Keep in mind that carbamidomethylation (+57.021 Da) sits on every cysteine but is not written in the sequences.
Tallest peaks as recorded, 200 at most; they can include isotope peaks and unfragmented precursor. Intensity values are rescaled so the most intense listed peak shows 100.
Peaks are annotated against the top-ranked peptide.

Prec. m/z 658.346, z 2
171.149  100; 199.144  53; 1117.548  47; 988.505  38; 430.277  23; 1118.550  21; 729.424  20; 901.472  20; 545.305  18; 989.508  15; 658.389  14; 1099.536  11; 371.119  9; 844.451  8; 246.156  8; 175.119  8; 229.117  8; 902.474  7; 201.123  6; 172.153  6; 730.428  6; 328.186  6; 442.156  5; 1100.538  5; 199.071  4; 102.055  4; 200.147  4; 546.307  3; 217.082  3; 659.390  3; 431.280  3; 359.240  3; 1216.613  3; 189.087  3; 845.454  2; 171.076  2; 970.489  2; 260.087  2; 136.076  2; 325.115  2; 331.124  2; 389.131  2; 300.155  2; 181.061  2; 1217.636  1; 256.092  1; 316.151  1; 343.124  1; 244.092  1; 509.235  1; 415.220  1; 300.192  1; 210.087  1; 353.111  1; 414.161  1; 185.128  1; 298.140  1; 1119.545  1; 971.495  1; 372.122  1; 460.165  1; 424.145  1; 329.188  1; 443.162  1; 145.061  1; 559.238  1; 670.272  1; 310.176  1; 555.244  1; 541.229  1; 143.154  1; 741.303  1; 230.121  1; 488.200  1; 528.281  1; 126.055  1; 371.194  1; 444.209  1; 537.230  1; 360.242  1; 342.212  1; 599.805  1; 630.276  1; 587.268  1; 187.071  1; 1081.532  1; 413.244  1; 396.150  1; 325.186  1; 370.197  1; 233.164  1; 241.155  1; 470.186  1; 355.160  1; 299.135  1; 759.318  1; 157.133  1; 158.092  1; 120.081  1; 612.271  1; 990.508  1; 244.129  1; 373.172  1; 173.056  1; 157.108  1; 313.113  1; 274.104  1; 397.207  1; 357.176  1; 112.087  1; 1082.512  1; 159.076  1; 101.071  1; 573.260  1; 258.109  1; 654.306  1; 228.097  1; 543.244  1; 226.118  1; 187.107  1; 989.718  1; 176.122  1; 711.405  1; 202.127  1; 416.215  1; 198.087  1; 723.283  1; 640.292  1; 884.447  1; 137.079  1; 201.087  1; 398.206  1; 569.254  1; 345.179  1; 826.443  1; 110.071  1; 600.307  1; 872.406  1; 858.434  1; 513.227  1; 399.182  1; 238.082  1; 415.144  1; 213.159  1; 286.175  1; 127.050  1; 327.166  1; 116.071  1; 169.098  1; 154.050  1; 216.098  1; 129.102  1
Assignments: 102.055: Imm-E, 112.087: Imm-R-17, 127.050: int SG-18, 145.061: int SG, 157.108: y1-18, 157.133: int AL-28, 158.092: y1-17, 159.076: int DA-28, 171.149: a2, 172.153: a2 M+1, 173.056: int GD, 175.119: y1, 176.122: y1 M+1, 185.128: int AL, 187.071: int DA, 189.087: int ES-28, 199.071: int ES-18, 199.144: b2, 200.147: b2 M+1, 201.123: int VE-28, 202.127: int VE-28 M+1, 217.082: int ES, 229.117: int VE, 230.121: int VE M+1, 244.092: int GDA, 246.156: y2, 256.092: int ESG-18, 260.087: int SGD, 274.104: int ESG, 298.140: int VES-18, 300.155: int DAL, 300.192: a3, 310.176: b3-18, 316.151: int VES, 328.186: b3, 329.188: b3 M+1, 331.124: int SGDA, 342.212: y3-17, 357.176: int GDAL, 359.240: y3, 360.242: y3 M+1, 371.194: int ALDA, 373.172: int VESG, 389.131: int ESGD, 397.207: b4-18, 415.220: b4, 430.277: y4, 431.280: y4 M+1, 528.281: y5-17, 545.305: y5, 546.307: y5 M+1, 569.254: b6-18, 587.268: b6, 599.805: y12-18^2, 600.307: y12-18^2 M+1, 640.292: b7-18, 729.424: y7, 730.428: y7 M+1, 826.443: y8-18, 844.451: y8, 845.454: y8 M+1, 884.447: y9-17, 901.472: y9, 902.474: y9 M+1, 970.489: y10-18, 971.495: y10-18 M+1, 988.505: y10, 989.508: y10 M+1, 990.508: y10 M+2, 1099.536: y11-18, 1100.538: y11-18 M+1, 1117.548: y11, 1118.550: y11 M+1, 1119.545: y11 M+2, 1216.613: y12
Rank 1: VVESGDALDAIAR - 0.99
Mods: none
Molecular formula: C55H94N16O21
Calculated monoisotopic mass: 1314.6779 Da
Matched intensity: 87%
Cleavages seen: 11 of 12
From protein: Cell division protein DipM (dipM, A0A0H3C9Q9)
Protein positions: 124-136
Species: Caulobacter vibrioides
Residues the ladder does not order: A7-L8

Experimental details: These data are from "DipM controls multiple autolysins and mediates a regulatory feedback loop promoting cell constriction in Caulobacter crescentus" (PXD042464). The sample was prepared from Caulobacter vibrioides. Sample details: strain: NA1000 derivative; material: cells; extract: anti-FLAG co-immunoprecipitation after formaldehyde crosslinking. The protease here was trypsin. Instrument used: Q Exactive Plus. Fragmentation used: HCD.